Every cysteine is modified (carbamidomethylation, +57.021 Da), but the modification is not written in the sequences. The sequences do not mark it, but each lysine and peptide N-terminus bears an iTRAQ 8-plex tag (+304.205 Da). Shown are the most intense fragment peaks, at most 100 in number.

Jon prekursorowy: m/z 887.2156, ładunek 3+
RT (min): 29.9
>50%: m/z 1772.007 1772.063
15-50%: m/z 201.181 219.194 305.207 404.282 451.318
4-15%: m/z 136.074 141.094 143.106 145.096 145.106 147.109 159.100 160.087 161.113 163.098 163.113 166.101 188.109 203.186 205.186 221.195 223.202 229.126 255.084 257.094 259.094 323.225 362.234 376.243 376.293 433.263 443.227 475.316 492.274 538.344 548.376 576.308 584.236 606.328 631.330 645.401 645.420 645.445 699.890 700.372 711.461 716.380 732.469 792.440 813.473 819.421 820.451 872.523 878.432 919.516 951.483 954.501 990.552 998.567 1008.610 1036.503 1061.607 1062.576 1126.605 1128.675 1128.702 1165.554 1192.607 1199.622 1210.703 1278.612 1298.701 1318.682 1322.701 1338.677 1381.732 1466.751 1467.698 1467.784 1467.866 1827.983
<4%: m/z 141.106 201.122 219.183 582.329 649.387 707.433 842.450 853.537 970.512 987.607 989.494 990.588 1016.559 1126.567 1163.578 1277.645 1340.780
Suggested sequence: VPDAPKPVFLAIASPPK (prob. 90%)
Modified residues: only the fixed ones
Formula: C105[13C]21H207N28[15N]3O30
Error: +0.3 ppm
Backbone bonds with an ion: 7 of 16
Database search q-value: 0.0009
Fragment annotation:
* 404.282 = b1+
* 451.318 = y1+
* 645.420 = y3+
* 548.376 = y2+
* 1128.675 = y16++
* 376.293 = a1+
* 872.523 = b11++
* 732.469 = y4+
* 987.607 = y7+

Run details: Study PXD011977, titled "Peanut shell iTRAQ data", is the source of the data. Sample source (organism): Arachis hypogaea. Conditions of this sample: run type: fraction series; material: shell; extract: high-pH reversed-phase peptide fraction; itraq channels: mixed treatment conditions. The digestion used trypsin. Mass spectrometer used: TripleTOF 5600.